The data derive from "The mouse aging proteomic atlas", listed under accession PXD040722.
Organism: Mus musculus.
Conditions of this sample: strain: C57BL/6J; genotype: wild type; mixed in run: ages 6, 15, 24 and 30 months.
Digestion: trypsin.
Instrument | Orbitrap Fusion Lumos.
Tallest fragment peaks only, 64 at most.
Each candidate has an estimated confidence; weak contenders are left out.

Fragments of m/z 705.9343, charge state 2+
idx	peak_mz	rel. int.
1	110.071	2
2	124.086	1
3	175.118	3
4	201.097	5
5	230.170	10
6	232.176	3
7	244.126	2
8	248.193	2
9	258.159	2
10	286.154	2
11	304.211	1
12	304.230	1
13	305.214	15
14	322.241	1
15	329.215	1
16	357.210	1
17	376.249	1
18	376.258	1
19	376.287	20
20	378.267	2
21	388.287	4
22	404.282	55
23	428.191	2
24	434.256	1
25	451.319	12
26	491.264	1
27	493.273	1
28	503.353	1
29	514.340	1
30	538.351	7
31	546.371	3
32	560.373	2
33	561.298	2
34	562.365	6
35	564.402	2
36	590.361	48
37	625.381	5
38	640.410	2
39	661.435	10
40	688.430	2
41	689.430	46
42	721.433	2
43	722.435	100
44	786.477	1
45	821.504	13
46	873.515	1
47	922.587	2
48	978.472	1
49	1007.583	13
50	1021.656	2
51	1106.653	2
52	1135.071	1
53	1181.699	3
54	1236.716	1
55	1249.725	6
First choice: [+304.2071]-VWVPSSK[+304.2071]
Confidence in the match: confident, 99%
Modifications: a TMTpro tag on the N-terminus and a TMTpro tag on K7 | Chemical formula: C54[13C]14H109N11[15N]4O16 | Monoisotopic mass: 1409.8528 Da | Mass error: +0.9 ppm | Share of listed intensity explained: 81% | Cleavages seen: 6 of 6 | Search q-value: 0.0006 | Neutral mass: 1409.854 Da | Stretches of unproven order: none
What each peak is: y(4)+ = 722.435, b(1)+ = 404.282, b(2)+ = 590.361, b(3)+ = 689.430, a(1)+ = 376.287, whole tag = 305.214, y(5)+ = 821.504, y(6)+ = 1007.583, y(1)+ = 451.319, a(3)+ = 661.435, y(2)+ = 538.351, a(2)+ = 562.365, y(3)+ = 625.381, internal WV = 286.154, internal WV-CO = 258.159, b(5)+ = 873.515, b(4)+ = 786.477